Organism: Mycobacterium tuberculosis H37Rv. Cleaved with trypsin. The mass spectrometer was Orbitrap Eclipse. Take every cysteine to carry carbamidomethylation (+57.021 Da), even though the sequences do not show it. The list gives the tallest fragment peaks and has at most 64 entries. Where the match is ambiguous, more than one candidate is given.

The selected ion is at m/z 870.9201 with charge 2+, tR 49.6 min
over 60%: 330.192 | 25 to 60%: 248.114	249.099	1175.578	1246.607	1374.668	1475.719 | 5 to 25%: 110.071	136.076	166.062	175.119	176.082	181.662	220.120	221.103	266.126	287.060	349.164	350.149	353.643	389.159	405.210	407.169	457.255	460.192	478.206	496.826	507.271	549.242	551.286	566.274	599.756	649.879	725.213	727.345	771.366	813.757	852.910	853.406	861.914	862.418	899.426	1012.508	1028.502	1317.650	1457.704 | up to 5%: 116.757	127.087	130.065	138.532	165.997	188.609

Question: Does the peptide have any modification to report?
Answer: None to report.

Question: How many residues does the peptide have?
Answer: 16 residues in total.

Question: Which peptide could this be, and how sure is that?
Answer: QHTGAAYLQYTSGSTR, 0.99

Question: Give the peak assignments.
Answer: 175.119 = y1; 771.366 = y7; 899.426 = y8; 1012.508 = y9; 1175.578 = y10; 1246.607 = y11; 1317.650 = y12; 1374.668 = y13; 1475.719 = y14; 266.126 = b2; 566.274 = b6; 1457.704 = y14-H2O; 248.114 = b2-H2O; 249.099 = b2-NH3; 349.164 = b3-H2O; 350.149 = b3-NH3; 407.169 = b4-NH3; 478.206 = b5-NH3; 549.242 = b6-NH3; 861.914 = prec-H2O++; 110.071 = H immonium; 136.076 = Y immonium

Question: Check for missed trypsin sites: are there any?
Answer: No site was missed.